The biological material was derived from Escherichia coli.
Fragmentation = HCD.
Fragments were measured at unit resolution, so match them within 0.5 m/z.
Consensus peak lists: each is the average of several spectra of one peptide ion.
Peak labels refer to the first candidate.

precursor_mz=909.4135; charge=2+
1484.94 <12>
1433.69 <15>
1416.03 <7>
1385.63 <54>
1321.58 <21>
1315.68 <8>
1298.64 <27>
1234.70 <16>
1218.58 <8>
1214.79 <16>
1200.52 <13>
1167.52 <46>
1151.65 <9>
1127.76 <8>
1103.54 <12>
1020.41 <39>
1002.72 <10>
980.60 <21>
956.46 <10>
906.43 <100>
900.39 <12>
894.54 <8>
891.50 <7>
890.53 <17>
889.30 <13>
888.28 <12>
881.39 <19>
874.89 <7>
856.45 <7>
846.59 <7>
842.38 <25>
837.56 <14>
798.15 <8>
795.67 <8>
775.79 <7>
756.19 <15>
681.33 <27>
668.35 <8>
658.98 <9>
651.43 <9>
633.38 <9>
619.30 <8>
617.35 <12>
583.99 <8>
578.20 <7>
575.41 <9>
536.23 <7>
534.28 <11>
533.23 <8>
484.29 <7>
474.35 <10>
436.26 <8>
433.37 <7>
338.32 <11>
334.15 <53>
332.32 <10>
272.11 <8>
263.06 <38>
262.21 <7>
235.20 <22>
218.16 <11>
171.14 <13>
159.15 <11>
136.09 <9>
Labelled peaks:
ion	m/z
y8	906.43
y12	1385.63
b3	334.15
y10	1167.52
y9	1020.41
b2	263.06
y6	681.33
y11	1298.64
a2	235.20
y8-NH3	889.30
precursor-H2O++	900.39
b6	651.43
imm Y	136.09
y10-H2O++	575.41
b6-H2O	633.38
b8-H2O	894.54
b4	433.37
ID: VYAVSMFNPQGNDM[Oxidation]TK (confidence 99%)
Mods: oxidation on M14 | Calculated mass: 1816.8124 Da